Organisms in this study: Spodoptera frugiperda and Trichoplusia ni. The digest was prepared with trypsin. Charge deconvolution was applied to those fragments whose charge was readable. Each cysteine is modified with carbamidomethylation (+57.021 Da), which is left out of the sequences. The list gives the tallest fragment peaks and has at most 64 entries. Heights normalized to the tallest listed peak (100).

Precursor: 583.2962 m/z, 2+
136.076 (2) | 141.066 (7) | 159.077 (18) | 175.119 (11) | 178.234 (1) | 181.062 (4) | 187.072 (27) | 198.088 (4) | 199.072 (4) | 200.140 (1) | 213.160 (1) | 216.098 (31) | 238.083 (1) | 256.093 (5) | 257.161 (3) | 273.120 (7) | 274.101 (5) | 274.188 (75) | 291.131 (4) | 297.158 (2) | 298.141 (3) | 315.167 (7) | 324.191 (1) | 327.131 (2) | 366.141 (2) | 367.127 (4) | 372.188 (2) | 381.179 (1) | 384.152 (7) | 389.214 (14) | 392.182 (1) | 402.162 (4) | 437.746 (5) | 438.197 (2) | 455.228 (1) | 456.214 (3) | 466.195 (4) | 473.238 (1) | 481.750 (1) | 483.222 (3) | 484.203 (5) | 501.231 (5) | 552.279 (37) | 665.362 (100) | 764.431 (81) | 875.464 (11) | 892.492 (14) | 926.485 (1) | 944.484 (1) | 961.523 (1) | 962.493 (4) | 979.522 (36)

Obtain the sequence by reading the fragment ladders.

The 2+ precursor at m/z 583.2962 corresponds to a neutral mass of 1164.578 Da.

The y series goes from the C-terminus, and its starting value is water plus a proton (19.018):
y1 175.119: +156.101 = R
y2 274.188: +99.069 = V
y3 389.214: +115.026 = D
y4 552.279: +163.065 = Y
y5 665.362: +113.083 = L/I
y6 764.431: +99.069 = V
y7 892.492: +128.061 = Q
y8 979.522: +87.030 = S
From the last y ion to the intact peptide (MH+): 186.06 = maybe W, or A + D, or E + G; order not shown

b series from the N-terminal end, starting value H+ (1.007):
b(n) 187.072: +186.065 = maybe W, or A + D, or E + G; order not shown
b(n) 274.101: +87.029 = S
b(n) 402.162: +128.061 = Q
b(n) 501.231: +99.069 = V

Reading, N- to C-terminus: [gap 186.065]SQVLYDVR (unresolved stretches are given as masses). I and L are not distinguished.

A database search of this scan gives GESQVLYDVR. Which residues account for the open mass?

GE accounts for the 186.065 gap (calc. 186.064).
The peptide's calculated mass is 1164.578 Da.

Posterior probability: 0.99
Fragment annotation:
Imm-Y	136.076
a2	159.077
y1	175.119
b2	187.072
internal SQ-H2O	198.088
internal VL	213.160
internal SQ	216.098
b3-H2O	256.093
y2-NH3	257.161
b3	274.101
y2	274.188
internal SQV-H2O	297.158
internal SQV	315.167
y3-NH3	372.188
b4-H2O	384.152
y3	389.214
internal LYD	392.182
b4	402.162
y7-H2O++	437.746
a5	473.238
y8-NH3++	481.750
b5-H2O	483.222
b5-NH3	484.203
b5	501.231
y4	552.279
y5	665.362
y6	764.431
y7-NH3	875.464
y7	892.492
y8-NH3	962.493
y8	979.522